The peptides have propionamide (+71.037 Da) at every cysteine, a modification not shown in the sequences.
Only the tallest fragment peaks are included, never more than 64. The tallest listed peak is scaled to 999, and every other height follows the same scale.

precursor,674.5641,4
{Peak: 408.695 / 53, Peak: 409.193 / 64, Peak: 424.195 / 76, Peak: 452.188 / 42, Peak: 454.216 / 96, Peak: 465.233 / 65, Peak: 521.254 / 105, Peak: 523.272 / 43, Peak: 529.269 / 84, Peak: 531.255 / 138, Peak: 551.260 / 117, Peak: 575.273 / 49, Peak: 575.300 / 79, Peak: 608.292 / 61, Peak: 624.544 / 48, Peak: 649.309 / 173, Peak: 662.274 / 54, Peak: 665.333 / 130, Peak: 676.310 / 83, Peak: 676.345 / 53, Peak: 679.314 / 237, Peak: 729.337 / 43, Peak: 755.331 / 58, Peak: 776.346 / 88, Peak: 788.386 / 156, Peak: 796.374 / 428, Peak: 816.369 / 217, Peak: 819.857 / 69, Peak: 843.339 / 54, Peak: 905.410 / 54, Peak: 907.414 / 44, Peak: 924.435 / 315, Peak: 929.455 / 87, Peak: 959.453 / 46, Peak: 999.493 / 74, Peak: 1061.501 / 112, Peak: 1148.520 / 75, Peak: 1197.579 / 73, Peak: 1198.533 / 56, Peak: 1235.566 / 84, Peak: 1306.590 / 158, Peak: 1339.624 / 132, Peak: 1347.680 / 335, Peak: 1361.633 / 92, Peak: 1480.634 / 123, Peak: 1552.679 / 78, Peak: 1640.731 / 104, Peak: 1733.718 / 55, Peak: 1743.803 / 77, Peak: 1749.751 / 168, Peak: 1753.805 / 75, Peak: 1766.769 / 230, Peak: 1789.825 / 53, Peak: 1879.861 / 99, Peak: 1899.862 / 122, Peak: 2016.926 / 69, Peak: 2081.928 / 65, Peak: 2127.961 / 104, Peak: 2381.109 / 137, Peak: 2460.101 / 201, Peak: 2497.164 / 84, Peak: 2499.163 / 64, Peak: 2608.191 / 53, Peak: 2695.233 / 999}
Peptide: AENHVQHLQSACASSHQFQQMSR [99%]
PTMs: only the fixed ones
Molecular formula: C110H171N39O37S2
Theoretical neutral mass: 2694.2139 Da
Explained intensity: 70%
Bonds covered: 18 of 22
Protein: Dystonin (DST, Q03001)
Organism: Homo sapiens
Observed mass: 2694.227 Da
Marked peaks:
| m/z | ion |
|---|---|
| 2695.233 | prec+ |
| 796.374 | y6+ |
| 924.435 | y7+ |
| 679.314 | b6+ |
| 1766.769 | y15+ |
| 816.369 | b7+ |
| 649.309 | y5+ |
| 1749.751 | y15-NH3+ |
| 1306.590 | y11+ |
| 788.386 | a7+ |
| 531.255 | y8++ |
| 2381.109 | y20+ |
| 1480.634 | y12+ |
| 1899.862 | b17+ |
| 551.260 | b5+ |
| 1061.501 | y8+ |
| 521.254 | y4+ |
| 2127.961 | y18-NH3+ |
| 1879.861 | y16+ |
| 454.216 | y7-NH3++ |
| 776.346 | y13++ |
| 929.455 | b8+ |
| 1235.566 | y10+ |
| 529.269 | b9++ |
| 424.195 | a4+ |
| 1148.520 | y9+ |
| 1753.805 | b16-H2O+ |
| 1197.579 | b11-H2O+ |
| 2016.926 | y17+ |
| 819.857 | y14++ |
| 465.233 | b8++ |
| 608.292 | b11++ |
| 408.695 | b7++ |
| 624.544 | y21++++ |
| 907.414 | y7-NH3+ |
| 452.188 | b4+ |

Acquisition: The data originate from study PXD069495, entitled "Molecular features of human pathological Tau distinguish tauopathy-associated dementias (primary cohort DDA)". Organism: Homo sapiens. Conditions of this sample: material: cerebral cortex; clinical group: chronic traumatic encephalopathy; extract: sarkosyl-insoluble fraction. Protease used: trypsin. MS instrument: timsTOF Pro.